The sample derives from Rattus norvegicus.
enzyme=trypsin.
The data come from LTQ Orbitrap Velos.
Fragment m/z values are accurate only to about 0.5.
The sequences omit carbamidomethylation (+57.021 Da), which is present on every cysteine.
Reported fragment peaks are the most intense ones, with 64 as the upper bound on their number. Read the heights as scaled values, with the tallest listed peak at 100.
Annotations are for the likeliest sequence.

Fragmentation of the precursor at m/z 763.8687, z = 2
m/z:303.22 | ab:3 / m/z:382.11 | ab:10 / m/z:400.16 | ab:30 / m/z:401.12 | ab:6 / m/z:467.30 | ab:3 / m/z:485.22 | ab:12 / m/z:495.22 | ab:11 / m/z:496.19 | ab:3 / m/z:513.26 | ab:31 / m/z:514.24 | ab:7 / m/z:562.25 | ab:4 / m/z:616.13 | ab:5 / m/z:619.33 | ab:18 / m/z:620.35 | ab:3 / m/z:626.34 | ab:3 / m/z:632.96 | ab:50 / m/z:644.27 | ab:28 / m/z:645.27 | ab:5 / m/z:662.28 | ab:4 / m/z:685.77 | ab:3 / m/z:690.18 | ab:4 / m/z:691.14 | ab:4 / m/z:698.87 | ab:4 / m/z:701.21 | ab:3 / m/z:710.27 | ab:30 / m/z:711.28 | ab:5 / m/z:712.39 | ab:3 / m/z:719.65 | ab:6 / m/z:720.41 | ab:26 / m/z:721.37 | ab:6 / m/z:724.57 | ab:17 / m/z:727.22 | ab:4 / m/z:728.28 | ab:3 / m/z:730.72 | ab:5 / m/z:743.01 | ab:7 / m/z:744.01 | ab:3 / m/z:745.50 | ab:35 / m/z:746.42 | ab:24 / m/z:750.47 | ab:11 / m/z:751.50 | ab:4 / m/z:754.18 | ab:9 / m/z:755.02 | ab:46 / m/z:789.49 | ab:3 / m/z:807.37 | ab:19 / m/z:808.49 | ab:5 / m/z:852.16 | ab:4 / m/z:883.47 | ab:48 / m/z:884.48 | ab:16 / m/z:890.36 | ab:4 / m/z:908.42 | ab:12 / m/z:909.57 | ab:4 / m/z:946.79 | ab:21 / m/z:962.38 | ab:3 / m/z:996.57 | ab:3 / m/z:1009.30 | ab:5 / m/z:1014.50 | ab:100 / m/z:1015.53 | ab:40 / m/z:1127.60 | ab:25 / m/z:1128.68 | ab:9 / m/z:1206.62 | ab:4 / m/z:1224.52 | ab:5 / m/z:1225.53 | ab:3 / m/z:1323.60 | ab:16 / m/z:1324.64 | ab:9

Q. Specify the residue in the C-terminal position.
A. Residue: lysine (K).

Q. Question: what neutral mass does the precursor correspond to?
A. 1525.723 Da, the result of (m/z minus 1.00728) times 2.

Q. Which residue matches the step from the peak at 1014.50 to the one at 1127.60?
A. It works out to 113.10, which fits leucine or isoleucine (L/I) (residue mass 113.08).

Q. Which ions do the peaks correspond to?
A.
mz,ion
1014.50,y10
632.96,y12^2
883.47,y9
755.02,prec-H2O^2
1015.53,y10 13C
513.26,b4
400.16,b3
644.27,b5
720.41,y8
1127.60,y11
807.37,b6
619.33,y7
884.48,y9 13C
1323.60,b12
908.42,b7
485.22,a4
495.22,b4-H2O
382.11,b3-H2O
1324.64,b12 13C
1128.68,y11 13C
514.24,b4 13C
401.12,b3 13C
721.37,y8 13C
808.49,b6 13C
645.27,b5 13C
1224.52,b11
890.36,b7-H2O
1206.62,b11-H2O
909.57,b7 13C
562.25,y6
303.22,y3
620.35,y7 13C
996.57,y10-H2O
1225.53,b11 13C
626.34,b5-H2O
789.49,b6-H2O

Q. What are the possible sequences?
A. FDHIMYTGSTAVGK
ID confidence: secure, 99%

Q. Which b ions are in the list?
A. b3, b4, b5, b6, b7, b11 and b12.

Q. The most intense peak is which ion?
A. The ion y10 gives the peak at m/z 1014.50; it corresponds to the last 10 residues (MYTGSTAVGK), charge 1+.